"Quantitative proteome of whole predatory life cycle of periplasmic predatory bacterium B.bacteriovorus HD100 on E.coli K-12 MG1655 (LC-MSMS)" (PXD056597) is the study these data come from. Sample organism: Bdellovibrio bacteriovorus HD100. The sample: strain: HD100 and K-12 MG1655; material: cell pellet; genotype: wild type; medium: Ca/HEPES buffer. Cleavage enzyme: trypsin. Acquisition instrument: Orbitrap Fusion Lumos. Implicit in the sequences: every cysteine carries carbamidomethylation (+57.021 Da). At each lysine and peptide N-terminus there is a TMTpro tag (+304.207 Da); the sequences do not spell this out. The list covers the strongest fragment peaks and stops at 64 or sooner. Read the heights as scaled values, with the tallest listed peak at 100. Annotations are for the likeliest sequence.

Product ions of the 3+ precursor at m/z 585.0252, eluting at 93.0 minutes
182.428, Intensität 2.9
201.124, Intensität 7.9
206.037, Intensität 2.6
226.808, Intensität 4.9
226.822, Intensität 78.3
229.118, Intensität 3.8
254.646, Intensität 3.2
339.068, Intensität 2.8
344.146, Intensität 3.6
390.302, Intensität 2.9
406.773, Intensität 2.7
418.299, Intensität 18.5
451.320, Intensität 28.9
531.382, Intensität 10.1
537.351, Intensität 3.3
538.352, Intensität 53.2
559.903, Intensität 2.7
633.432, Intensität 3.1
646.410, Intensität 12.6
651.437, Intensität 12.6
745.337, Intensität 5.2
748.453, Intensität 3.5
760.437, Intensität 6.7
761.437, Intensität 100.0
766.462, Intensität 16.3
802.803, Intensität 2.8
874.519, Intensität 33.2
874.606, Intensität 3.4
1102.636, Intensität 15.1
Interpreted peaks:
| m/z | ion |
|---|---|
| 451.32 | y(1) +K |
| 538.35 | y(2) +S |
| 651.44 | y(3) +L |
| 766.46 | y(4) +D |
| 418.30 | b(1) +I |
| 531.38 | b(2) +I |
| 646.41 | b(3) +D |
| 761.44 | b(4) +D |
| 874.52 | b(5) +I |
| 1102.64 | b(7) +LD |
| 633.43 | y(3)-H2O |
| 748.45 | y(4)-H2O |
| 390.30 | a(1) |
| 201.12 | int LS |
| 229.12 | int ID |
| 344.15 | int IDD |
Call: IIDDILDLSK
Assignment confidence: favoured, 80%
Next best: LIDDILDISK, outside chance, 15%
I/L variants: identical fragment masses.
Neutral mass: 1752.054 Da